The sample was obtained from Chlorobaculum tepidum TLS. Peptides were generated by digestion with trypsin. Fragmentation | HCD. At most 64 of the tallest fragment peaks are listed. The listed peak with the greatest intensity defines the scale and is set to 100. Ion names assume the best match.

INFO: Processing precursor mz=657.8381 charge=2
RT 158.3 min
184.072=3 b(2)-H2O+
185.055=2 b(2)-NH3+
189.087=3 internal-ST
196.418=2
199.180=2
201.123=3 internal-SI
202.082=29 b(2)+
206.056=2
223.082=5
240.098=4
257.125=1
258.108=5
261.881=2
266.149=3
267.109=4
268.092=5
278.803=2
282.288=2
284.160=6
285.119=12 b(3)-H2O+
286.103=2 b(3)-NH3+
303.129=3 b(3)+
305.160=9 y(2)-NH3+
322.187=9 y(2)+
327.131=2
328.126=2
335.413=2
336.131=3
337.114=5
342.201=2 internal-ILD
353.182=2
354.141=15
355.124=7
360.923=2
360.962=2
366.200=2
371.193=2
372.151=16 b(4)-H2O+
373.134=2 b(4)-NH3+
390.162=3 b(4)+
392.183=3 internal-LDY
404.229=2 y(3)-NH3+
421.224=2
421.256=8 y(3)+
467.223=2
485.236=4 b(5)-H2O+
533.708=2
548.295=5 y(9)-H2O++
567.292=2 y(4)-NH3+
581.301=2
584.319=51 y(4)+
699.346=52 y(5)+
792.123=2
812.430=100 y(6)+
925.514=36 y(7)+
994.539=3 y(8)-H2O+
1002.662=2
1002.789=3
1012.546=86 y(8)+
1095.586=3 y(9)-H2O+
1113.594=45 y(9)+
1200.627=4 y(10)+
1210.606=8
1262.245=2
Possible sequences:
1. NSTSILDYVFR 99%
Chemical formula: C59H91N15O19 | Monoisotopic mass: 1313.6616 Da | Explained intensity: 82% | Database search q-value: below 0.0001 | Protein match: Vitamin B12-dependent ribonucleotide reductase (CT0578, Q8KEV4) | Organism: Chlorobaculum tepidum | Precursor neutral mass: 1313.662 Da | Residues the ladder does not order: F10-R11